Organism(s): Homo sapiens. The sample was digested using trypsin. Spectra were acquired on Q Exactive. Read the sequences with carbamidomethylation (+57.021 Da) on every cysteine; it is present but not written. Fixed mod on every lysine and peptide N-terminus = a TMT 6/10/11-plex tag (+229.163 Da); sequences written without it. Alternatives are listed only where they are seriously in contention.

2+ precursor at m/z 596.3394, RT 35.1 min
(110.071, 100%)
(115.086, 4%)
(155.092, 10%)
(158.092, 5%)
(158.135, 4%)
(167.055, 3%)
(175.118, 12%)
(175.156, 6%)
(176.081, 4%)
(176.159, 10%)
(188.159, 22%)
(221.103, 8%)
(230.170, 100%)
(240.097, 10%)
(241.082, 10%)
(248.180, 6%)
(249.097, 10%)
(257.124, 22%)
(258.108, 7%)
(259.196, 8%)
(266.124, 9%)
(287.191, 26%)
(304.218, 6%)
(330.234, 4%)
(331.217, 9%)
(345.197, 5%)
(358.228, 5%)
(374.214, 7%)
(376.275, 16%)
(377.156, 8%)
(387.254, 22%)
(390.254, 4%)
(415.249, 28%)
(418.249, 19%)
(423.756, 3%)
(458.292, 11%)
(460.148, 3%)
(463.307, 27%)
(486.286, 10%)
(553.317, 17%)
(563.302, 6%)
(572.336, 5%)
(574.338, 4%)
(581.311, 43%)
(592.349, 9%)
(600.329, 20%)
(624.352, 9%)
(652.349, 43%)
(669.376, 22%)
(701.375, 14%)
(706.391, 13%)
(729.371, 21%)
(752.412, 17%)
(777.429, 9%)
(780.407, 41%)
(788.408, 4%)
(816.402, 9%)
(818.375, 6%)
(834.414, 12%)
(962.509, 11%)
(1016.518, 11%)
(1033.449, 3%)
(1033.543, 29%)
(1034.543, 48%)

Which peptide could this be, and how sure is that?
GQANESK
Certainty: very strong, 99%

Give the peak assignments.
- 230.17: whole tag
- 259.20: a1
- 287.19: b1
- 376.28: y1
- 387.25: a2
- 415.25: b2
- 458.29: a3
- 463.31: y2
- 486.29: b3
- 572.34: a4
- 574.34: y3-H2O
- 592.35: y3
- 600.33: b4
- 701.38: a5
- 706.39: y4
- 729.37: b5
- 777.43: y5
- 788.41: a6
- 816.40: b6